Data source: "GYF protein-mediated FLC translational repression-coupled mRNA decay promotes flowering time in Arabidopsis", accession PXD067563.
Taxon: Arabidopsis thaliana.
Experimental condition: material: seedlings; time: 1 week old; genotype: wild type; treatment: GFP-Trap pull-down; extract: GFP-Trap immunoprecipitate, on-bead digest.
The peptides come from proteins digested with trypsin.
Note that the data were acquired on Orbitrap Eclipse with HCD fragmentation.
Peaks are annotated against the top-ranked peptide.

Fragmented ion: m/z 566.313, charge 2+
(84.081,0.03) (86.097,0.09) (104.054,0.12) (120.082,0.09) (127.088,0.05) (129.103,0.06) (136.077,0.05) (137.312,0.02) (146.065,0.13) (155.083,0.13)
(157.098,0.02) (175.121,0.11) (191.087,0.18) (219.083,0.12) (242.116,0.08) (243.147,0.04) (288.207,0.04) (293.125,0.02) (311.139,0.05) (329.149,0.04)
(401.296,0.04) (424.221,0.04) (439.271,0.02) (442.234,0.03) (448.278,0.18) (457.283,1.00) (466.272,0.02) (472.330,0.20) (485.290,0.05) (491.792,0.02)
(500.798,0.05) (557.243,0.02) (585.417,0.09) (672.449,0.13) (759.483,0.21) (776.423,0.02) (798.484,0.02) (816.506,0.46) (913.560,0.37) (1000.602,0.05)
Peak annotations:
86.097: imm(L/I)
104.054: imm(M)
127.088: internal PG-28
155.083: internal PG
175.121: y1
191.087: a2
219.083: b2
242.116: internal SPG
288.207: y2
329.149: internal SPGS
401.296: y3
442.234: internal PGSSI
448.278: y9-18^2
457.283: y9^2
472.330: y4
491.792: y10-18^2
500.798: y10^2
585.417: y5
672.449: y6
759.483: y7
816.506: y8
913.560: y9
Potential peptides:
1. MSPGSSIALLR (confident, 99%)
Modified residues: none | Matched intensity: 83% | Neutral mass: 1130.611 Da | Residues whose order the peaks leave open: none